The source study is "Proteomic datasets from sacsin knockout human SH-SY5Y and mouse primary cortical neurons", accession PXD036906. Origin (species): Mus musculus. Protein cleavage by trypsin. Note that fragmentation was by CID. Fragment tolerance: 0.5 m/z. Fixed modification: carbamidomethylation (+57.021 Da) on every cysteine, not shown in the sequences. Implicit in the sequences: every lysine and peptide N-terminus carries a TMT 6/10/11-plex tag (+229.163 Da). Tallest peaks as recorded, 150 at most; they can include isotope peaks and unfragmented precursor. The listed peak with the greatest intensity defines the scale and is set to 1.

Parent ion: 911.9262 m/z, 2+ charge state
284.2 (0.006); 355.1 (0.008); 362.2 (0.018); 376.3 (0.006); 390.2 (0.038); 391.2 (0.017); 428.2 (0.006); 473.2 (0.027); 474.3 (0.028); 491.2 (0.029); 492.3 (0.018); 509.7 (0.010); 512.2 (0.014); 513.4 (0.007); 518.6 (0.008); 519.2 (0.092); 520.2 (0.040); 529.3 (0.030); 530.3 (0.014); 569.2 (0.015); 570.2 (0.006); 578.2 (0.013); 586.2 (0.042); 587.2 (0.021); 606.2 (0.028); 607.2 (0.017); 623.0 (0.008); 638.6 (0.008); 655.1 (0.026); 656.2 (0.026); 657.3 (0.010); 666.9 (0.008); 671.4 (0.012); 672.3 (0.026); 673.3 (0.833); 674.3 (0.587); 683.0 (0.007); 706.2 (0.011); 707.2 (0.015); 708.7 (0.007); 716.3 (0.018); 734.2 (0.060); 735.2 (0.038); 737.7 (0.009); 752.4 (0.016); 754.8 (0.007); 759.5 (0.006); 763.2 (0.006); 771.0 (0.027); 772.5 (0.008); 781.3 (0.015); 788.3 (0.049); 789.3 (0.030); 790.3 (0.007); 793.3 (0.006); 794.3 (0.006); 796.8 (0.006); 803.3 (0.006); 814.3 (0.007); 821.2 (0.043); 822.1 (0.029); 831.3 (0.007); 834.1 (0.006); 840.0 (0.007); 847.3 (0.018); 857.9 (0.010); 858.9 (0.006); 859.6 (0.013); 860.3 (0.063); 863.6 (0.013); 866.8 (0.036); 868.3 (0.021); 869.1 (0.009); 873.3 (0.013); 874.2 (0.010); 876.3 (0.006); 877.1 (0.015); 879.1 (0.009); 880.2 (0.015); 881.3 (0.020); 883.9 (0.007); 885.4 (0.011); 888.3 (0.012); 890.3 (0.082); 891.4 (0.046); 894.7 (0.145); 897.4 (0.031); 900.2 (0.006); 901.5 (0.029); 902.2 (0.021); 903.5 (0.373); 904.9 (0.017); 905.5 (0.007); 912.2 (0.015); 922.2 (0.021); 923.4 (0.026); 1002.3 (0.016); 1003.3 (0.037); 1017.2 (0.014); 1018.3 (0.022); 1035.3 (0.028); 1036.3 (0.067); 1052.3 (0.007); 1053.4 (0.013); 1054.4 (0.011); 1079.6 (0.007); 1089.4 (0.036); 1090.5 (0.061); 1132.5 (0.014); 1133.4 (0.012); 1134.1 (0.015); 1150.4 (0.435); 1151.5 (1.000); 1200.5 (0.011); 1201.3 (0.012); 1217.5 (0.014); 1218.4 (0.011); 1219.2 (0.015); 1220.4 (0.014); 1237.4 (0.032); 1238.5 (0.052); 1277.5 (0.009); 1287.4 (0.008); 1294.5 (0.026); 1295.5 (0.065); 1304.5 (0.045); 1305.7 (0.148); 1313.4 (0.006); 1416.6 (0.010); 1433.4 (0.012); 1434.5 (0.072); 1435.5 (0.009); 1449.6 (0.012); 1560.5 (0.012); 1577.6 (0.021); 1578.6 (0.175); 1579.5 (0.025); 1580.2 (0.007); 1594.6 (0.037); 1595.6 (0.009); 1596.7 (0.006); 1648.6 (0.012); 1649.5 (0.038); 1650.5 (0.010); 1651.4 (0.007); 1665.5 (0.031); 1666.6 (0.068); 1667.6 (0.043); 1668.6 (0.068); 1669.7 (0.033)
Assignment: CESQSTLDSGPGEAR
Assignment confidence: 99%
Modified residues: only the fixed ones; Theoretical neutral mass: 1821.8366 Da; Error: +0.7 ppm; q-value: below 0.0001; Observed mass: 1821.838 Da
Fragment matches:
* 390.2 = b1
* 491.2 = a2
* 519.2 = b2
* 520.2 = b2 iso1
* 586.2 = y6
* 587.2 = y6 iso1
* 606.2 = b3
* 655.1 = y7-H2O
* 656.2 = y7-NH3
* 657.3 = y7-NH3 iso1
* 673.3 = y7
* 734.2 = b4
* 788.3 = y8
* 789.3 = y8 iso1
* 821.2 = b5
* 901.5 = y9
* 922.2 = b6
* 1018.3 = b7-NH3
* 1035.3 = b7
* 1089.4 = y11
* 1150.4 = b8
* 1237.4 = b9
* 1294.5 = b10
* 1304.5 = y13
* 1577.6 = b13